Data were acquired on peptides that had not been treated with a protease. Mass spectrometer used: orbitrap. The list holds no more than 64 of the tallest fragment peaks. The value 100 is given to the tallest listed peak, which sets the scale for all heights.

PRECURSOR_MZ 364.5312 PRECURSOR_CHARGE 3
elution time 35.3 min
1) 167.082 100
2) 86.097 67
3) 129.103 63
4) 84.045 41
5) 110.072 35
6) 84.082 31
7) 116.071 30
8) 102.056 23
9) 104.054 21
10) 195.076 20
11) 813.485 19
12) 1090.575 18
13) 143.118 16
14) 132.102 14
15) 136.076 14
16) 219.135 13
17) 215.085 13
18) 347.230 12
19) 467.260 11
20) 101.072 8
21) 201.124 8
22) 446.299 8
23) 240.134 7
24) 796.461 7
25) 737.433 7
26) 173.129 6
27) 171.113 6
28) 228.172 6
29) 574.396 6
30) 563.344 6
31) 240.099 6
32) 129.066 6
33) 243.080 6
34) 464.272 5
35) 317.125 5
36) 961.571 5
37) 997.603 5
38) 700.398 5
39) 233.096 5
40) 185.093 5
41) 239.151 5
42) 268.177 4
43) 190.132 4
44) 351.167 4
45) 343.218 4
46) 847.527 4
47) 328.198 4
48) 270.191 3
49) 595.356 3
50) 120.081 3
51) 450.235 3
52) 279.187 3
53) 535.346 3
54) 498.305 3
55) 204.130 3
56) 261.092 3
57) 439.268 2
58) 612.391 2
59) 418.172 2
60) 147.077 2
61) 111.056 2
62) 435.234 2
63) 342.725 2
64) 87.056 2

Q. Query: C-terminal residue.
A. Leucine or isoleucine (L/I)

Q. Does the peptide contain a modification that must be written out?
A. No, none to report.

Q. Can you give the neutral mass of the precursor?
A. 1090.572 Da, which is the difference m/z − 1.00728 multiplied by 3.

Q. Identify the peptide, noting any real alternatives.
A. EMEQKVKSL - confident

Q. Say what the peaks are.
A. {"84.045": "imm(E-H2O)", "84.082": "imm(K-NH3)", "86.097": "imm(L/I)", "101.072": "imm(Q)", "102.056": "a1", "104.054": "imm(M)", "132.102": "y1", "201.124": "y2-H2O", "219.135": "y2", "233.096": "a2", "243.080": "b2-H2O", "261.092": "b2", "279.187": "y5-NH3++", "342.725": "y6-H2O++", "343.218": "y6-NH3++", "347.230": "y3", "446.299": "y4", "574.396": "y5", "813.485": "y7-H2O"}

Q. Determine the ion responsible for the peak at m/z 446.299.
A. The signal at m/z 446.299 is annotated y4: the last 4 residues (VKSL), charge 1+.

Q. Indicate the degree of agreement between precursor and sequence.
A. The theoretical value, m/z 364.5304, yields a relative error of +2.3 ppm.

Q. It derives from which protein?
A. Golgin subfamily A member 4 (GOLGA4, Q13439), residues 876 to 884.